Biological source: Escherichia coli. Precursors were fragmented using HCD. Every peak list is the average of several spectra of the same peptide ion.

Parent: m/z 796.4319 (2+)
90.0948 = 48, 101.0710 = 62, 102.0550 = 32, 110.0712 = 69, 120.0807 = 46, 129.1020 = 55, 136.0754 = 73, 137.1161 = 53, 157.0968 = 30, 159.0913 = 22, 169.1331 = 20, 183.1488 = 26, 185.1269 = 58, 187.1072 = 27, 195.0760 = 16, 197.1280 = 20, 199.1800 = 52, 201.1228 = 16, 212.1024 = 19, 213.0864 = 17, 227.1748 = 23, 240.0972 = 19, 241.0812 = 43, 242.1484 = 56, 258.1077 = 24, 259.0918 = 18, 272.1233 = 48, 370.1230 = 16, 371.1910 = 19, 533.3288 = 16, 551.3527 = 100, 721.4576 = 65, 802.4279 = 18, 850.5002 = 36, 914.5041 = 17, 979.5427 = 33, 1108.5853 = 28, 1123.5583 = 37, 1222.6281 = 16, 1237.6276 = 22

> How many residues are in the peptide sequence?
The peptide has 14 residues.

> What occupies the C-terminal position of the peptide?
Arginine, i.e. R.

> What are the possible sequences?
LLQEEEEGLPLVGR(+10.01)
Match confidence: 99%

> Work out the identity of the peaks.
101.0710 (Q immonium), 102.0550 (E immonium), 185.1269 (y1), 199.1800 (a2), 227.1748 (b2), 242.1484 (y2), 371.1910 (LQE internal), 551.3527 (y5), 721.4576 (y7), 850.5002 (y8), 979.5427 (y9), 1108.5853 (y10), 1237.6276 (y11)

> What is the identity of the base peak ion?
You are looking at y5 at m/z 551.3527, which corresponds to the last 5 residues (PLVGR), charge 1+.

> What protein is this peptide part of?
LexA repressor (lexA, P0A7C2), residues 68 to 81.